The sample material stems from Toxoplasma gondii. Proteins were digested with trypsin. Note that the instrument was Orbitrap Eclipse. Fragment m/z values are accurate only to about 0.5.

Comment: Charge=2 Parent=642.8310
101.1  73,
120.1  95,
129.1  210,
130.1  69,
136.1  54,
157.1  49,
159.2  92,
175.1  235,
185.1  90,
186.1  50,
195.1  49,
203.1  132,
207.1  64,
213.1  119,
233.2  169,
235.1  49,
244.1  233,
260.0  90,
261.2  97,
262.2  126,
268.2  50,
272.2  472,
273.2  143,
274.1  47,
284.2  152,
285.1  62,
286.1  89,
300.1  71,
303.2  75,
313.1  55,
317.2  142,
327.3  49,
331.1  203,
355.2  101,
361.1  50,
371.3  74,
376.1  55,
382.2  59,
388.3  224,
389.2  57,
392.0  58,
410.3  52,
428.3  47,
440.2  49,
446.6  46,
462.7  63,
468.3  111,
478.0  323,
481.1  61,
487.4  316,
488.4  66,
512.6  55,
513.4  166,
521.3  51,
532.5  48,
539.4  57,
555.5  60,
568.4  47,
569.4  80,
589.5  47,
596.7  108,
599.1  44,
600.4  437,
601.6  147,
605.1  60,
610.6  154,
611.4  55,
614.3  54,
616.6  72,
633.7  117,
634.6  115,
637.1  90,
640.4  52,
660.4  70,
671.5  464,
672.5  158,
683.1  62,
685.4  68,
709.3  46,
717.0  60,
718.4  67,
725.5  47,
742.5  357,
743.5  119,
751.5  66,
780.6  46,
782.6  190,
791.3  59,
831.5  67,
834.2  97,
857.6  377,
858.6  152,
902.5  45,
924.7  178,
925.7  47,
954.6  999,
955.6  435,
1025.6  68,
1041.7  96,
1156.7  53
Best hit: AGDSPDAALVAAAR [99%]
PTMs: none | Elemental formula: C53H89N17O20 | Calculated monoisotopic mass: 1283.6470 Da | Mass error: +0.4 ppm | Bonds covered: 11 of 13 | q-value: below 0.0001 | Source protein: Uncharacterized protein (TGME49_272000, S8GJ76) | Neutral mass: 1283.647 Da | Residues whose order the peaks leave open: A1-G2
Interpreted peaks:
a2	101.1
b2	129.1
y1	175.1
b3	244.1
a4	303.2
b4-H2O	313.1
y3	317.2
b4	331.1
y4-NH3	371.3
y4	388.3
y4 M+1	389.2
b5-H2O	410.3
b5	428.3
y10²⁺	478.0
y5	487.4
y5 M+1	488.4
y11²⁺	521.3
y6	600.4
y6 M+1	601.6
b7	614.3
precursor-H2O²⁺	633.7
y7	671.5
y7 M+1	672.5
b8	685.4
y8-NH3	725.5
y8	742.5
y8 M+1	743.5
y9	857.6
y9 M+1	858.6
y10	954.6
y10 M+1	955.6
y11	1041.7
y12	1156.7